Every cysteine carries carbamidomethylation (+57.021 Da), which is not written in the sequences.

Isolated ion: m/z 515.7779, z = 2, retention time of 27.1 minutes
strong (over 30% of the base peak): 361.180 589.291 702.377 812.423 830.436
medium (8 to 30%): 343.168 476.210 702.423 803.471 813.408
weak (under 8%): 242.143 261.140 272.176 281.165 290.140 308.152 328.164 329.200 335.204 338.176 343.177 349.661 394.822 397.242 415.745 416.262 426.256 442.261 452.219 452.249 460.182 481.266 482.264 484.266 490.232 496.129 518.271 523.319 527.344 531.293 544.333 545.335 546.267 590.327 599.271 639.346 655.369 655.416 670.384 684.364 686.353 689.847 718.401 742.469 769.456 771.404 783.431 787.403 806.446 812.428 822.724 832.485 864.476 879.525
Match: TVQLLDADR
Est. probability: 99%
Modified residues: none
Chemical formula: C43H75N13O16
Theoretical neutral mass: 1029.5455 Da
Mass error: -4.1 ppm
Bond coverage: 6 of 8
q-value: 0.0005
Measured neutral mass: 1029.541 Da
Assignments: 290.14 -> y2, 361.18 -> y3, 476.21 -> y4, 589.29 -> y5, 702.38 -> y6, 830.44 -> y7, 442.26 -> b4, 670.38 -> b6, 343.18 -> y3-H2O, 684.36 -> y6-H2O, 812.43 -> y7-H2O, 813.41 -> y7-NH3

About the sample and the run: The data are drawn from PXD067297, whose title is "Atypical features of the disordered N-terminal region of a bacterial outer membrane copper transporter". Material from Caulobacter vibrioides NA1000 was analysed. Sample details: strain: NA1000; medium: PYE. Proteolysis was carried out with trypsin. The data come from timsTOF Pro.